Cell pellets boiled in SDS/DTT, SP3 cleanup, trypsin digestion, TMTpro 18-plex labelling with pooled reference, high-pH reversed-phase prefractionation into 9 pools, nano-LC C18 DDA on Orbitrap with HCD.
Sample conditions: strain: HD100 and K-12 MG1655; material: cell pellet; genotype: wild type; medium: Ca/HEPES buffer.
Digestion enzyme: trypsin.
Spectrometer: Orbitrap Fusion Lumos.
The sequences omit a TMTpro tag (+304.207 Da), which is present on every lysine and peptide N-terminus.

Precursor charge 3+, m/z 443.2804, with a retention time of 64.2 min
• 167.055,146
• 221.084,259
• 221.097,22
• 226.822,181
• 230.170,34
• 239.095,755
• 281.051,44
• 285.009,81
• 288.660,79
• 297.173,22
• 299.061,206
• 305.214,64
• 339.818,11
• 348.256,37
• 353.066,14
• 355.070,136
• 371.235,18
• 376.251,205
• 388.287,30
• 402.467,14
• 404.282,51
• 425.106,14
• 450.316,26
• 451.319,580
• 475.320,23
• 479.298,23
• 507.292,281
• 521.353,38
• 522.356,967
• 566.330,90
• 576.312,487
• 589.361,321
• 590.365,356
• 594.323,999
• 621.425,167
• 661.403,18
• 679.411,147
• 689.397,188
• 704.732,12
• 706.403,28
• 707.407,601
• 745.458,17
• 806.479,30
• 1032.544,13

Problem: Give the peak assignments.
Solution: 451.319 y1, 522.356 y2, 621.425 y3, 376.251 b1, 507.292 b2, 594.323 b3, 707.407 b4, 806.479 b5, 576.312 b3-H2O, 689.397 b4-H2O, 348.256 a1, 479.298 a2, 566.330 a3, 679.411 a4, 305.214 intact tag

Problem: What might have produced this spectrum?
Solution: AMSLVAK
How sure: 0.98